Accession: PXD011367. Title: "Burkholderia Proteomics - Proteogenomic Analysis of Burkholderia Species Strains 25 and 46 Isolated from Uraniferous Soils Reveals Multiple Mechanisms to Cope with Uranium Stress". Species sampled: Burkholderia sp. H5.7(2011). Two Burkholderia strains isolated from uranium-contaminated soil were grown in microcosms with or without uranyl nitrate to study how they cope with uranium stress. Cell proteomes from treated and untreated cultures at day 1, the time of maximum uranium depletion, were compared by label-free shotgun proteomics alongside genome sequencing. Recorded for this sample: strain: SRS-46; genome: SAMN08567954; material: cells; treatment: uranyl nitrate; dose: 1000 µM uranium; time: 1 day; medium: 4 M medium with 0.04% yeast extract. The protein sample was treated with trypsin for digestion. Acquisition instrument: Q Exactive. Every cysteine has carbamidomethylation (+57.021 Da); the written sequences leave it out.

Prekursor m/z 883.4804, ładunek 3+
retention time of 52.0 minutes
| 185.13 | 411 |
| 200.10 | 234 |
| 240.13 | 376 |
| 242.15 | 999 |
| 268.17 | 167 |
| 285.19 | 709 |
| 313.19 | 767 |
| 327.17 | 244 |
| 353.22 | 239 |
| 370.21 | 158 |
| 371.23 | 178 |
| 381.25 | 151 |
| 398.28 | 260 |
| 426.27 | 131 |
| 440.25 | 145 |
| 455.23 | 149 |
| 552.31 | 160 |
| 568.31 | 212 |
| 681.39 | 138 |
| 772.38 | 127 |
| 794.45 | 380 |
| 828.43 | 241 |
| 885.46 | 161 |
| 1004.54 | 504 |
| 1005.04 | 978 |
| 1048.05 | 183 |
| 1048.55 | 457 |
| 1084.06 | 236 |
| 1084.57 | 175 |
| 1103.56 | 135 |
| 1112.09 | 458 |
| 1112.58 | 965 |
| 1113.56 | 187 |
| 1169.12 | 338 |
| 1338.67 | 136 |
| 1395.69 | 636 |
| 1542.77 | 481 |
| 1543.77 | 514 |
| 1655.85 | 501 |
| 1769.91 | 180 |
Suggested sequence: LAGALGASPAAILFGSNDLDKNYTLR, probability 90%
Modifications: none | Error: +8.5 ppm | Matched intensity: 77% | Cleavages seen: 12 of 25 | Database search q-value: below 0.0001 | Observed mass: 2647.419 Da
Peak identities:
* 552.31 = y4
* 794.45 = y6 +KN
* 1338.67 = y11
* 1395.69 = y12 +G
* 1542.77 = y13 +F
* 1655.85 = y14 +L
* 828.43 = y14++
* 1004.54 = y18++
* 1048.05 = y19++ +S
* 1112.09 = y21++ +GA
* 185.13 = b2 +LA
* 242.15 = b3 +G
* 313.19 = b4 +A
* 426.27 = b5 +L
* 371.23 = y3-H2O
* 1103.56 = y21-NH3++
* 285.19 = a4
* 398.28 = a5
* 200.10 = int AGA
* 240.13 = int PAA
* 327.17 = int ASPA
* 1005.04 = y18++ M+1
* 1112.58 = y21++ M+1
* 1543.77 = y13 M+1